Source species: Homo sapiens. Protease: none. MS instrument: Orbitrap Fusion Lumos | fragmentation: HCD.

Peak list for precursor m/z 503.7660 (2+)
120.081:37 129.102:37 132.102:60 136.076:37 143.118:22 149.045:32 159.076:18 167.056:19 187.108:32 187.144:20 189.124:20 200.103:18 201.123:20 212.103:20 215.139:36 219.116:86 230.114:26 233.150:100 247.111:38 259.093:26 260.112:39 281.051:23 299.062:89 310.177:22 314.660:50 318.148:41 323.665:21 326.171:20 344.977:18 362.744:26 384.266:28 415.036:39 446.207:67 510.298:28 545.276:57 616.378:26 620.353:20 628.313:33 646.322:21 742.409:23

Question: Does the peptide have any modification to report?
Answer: Modified: yes (oxidation on M1).

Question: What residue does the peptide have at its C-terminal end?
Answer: Leucine or isoleucine, symbol L/I.

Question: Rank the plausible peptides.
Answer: M(ox)VAQVTQTL
Confidence: confident, 99%

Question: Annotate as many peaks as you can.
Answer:
233.150: y2
219.116: a2
446.207: b4
132.102: y1
545.276: b5
318.148: b3
247.111: b2
215.139: y2-H2O
628.313: b6-H2O
230.114: int. TQ
742.409: y7-H2O
646.322: b6
212.103: int. TQ-H2O
201.123: int. VT
200.103: int. AQ

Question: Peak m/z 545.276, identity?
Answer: You are looking at b5 at m/z 545.276, which corresponds to the first 5 residues (MVAQV), charge 1+.

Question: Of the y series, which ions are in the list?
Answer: y1 and y2.